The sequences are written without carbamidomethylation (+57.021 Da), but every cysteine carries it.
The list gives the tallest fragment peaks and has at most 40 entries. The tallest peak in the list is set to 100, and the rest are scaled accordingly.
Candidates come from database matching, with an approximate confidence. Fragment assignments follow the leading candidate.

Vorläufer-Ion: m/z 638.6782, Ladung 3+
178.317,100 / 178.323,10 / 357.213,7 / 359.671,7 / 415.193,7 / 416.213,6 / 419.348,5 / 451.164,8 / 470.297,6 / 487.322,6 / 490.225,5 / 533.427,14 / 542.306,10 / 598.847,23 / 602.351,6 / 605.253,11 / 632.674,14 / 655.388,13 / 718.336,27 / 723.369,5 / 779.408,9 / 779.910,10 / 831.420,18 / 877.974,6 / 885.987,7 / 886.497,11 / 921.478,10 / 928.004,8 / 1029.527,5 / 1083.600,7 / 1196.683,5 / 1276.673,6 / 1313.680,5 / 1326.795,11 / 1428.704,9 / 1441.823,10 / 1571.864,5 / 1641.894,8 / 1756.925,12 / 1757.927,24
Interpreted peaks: 490.225: y(4), 605.253: y(5) +D, 718.336: y(6) +L, 359.671: y(6)(2+), 831.420: y(7) +I, 416.213: y(7)(2+), 779.408: y(14)(2+), 1029.527: z(9), 1313.680: z(12) +GLN, 1428.704: z(13) +D, 357.213: b(4), 470.297: b(5) +L, 1083.600: b(11), 1196.683: b(12) +I, 487.322: c(5), 602.351: c(6) +D, 886.497: c(9) +GLN, 1326.795: c(13), 1441.823: c(14) +D, 1641.894: c(16) +EA, 1756.925: c(17) +D, 632.674: parent-18(3+), 779.910: y(14)(2+) M+1, 1757.927: c(17) M+1
Rank 1: GSLVLDGLNTLILDEADR (very strong, 99%)
PTMs: none | Formula: C82H140N22O30 | Matched intensity: 50%

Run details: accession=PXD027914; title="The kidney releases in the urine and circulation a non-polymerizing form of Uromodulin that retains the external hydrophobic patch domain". Conditions of this sample: organism: Homo sapiens; method: Orbitrap Fusion Lumos, trypsin digest, EThcD. The proteins had been digested by trypsin. How were the ions fragmented? By EThcD.